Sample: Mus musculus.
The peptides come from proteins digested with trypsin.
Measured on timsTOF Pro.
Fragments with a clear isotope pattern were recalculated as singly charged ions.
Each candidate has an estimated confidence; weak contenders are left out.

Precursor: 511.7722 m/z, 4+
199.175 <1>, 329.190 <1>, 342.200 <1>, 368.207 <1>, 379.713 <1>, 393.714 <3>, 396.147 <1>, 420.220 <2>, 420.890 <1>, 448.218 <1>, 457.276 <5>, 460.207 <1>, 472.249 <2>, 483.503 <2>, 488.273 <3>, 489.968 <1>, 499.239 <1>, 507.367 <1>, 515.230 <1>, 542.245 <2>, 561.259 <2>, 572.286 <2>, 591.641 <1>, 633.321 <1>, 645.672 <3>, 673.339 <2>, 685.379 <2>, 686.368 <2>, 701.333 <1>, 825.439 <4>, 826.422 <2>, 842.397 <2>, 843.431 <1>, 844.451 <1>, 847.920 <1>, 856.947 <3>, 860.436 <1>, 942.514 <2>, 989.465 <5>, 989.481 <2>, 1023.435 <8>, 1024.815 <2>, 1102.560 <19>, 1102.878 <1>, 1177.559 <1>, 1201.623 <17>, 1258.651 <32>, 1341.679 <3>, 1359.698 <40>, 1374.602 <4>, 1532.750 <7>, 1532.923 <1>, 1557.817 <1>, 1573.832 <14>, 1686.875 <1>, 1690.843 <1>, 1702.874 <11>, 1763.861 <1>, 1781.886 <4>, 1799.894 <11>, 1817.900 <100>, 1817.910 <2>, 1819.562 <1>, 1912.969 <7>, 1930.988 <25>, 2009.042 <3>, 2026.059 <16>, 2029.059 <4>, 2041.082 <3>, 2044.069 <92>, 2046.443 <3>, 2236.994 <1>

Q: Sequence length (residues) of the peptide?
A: It contains 17 residues.

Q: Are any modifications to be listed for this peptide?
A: Yes - hydroxyisobutyrylation on K5.

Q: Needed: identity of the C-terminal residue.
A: That is lysine (K).

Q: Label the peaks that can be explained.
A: {"342.200": "b3", "393.714": "b6²⁺", "420.220": "y11³⁺", "457.276": "y4", "483.503": "y16⁴⁺", "633.321": "b16³⁺", "685.379": "b5", "825.439": "b7-H2O", "826.422": "b7-NH3", "860.436": "y7", "942.514": "b8", "989.481": "y8", "1102.560": "y9", "1201.623": "y10", "1258.651": "y11", "1341.679": "y12-H2O", "1359.698": "y12", "1573.832": "y13", "1702.874": "y14", "1799.894": "y15-H2O", "1817.900": "y15", "1912.969": "y16-H2O", "1930.988": "y16", "2044.069": "precursor"}

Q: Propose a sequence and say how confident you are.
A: IIDEK[+86.0368]TGVIEHEHPVNK (90%)